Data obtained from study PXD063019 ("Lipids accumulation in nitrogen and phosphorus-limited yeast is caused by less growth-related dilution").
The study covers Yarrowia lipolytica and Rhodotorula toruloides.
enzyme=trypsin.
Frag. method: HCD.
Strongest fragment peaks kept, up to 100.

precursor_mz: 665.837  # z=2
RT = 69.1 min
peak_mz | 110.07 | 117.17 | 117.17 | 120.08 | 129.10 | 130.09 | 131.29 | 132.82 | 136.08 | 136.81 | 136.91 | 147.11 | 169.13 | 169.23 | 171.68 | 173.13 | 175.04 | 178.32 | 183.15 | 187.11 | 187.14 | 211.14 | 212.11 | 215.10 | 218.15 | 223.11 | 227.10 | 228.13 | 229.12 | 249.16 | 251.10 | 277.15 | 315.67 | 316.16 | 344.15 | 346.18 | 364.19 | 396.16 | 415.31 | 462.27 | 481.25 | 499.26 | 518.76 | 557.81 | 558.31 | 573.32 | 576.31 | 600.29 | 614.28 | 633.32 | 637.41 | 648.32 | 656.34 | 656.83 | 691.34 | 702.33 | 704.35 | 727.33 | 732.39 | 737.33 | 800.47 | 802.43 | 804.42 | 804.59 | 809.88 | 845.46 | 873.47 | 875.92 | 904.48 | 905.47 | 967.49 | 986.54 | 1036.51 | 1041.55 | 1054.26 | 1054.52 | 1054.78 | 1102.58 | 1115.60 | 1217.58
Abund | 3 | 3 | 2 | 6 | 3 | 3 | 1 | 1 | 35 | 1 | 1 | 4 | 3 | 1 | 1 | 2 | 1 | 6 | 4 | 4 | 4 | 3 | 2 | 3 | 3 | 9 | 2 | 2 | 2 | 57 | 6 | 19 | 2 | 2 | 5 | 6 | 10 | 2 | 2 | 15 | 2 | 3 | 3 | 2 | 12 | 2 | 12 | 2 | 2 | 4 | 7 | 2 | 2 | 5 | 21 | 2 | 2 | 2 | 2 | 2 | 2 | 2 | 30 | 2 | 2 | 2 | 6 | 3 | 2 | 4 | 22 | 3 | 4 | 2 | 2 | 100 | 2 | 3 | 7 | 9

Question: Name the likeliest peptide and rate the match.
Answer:
#1 LYSYLDNPFAK, probability 0.99

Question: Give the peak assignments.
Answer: 147.11: y(1) | 218.15: y(2) | 462.27: y(4) | 576.31: y(5) | 691.34: y(6) | 346.18: y(6)(2+) | 804.42: y(7) | 967.49: y(8) | 1054.52: y(9) | 1217.58: y(10) | 277.15: b(2) | 364.19: b(3) | 129.10: y(1)-H2O | 130.09: y(1)-NH3 | 1036.51: y(9)-H2O | 518.76: y(9)-H2O(2+) | 600.29: y(10)-H2O(2+) | 249.16: a(2) | 656.83: precursor-H2O(2+) | 223.11: int(YS-CO) | 229.12: int(LD) | 251.10: int(YS) | 316.16: int(PFA) | 120.08: imm(F) | 136.08: imm(Y)

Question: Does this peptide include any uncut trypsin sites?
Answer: None were missed.